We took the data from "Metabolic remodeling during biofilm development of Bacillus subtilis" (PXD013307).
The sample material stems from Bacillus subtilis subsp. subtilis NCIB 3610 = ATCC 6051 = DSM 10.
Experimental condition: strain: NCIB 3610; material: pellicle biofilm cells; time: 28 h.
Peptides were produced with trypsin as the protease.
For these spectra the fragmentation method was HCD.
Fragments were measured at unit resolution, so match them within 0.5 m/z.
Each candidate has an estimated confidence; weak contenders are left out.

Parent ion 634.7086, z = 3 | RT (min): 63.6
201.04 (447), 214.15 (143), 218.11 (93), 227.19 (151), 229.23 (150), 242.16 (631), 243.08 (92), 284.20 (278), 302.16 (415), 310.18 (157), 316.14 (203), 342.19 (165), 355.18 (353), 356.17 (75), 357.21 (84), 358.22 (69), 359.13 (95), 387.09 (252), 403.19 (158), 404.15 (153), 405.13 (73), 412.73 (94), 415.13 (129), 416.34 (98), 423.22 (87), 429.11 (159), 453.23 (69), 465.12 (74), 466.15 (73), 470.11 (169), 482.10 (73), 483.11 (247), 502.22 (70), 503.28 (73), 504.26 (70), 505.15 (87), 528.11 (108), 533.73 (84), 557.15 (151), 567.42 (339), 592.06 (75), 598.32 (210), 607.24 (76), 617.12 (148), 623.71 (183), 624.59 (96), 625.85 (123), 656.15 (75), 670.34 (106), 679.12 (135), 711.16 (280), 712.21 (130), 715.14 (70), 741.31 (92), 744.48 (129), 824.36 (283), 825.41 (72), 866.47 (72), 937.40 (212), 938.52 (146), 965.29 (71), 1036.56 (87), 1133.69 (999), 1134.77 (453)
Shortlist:
1) VSDILQLPVLLLDQHAK [tentative, 50%]
2) VSDLLQLPVLLLDQHAK [tentative, 50%]
The sequence fits with Ile and with Leu.
Measured neutral mass: 1901.104 Da
Annotated peaks for the first candidate:
  201.04 y2-NH3
  218.11 y2
  242.16 y4++
  302.16 b3
  355.18 y3
  412.73 y7++
  415.13 b4
  465.12 y4-H2O
  483.11 y4
  528.11 b5
  567.42 y10++
  598.32 y5
  623.71 y11++
  656.15 b6
  711.16 y6
  712.21 y6 isotope
  744.48 y13++
  824.36 y7
  825.41 y7 isotope
  866.47 b8
  937.40 y8
  938.52 y8 isotope
  965.29 b9
  1036.56 y9
  1133.69 y10
  1134.77 y10 isotope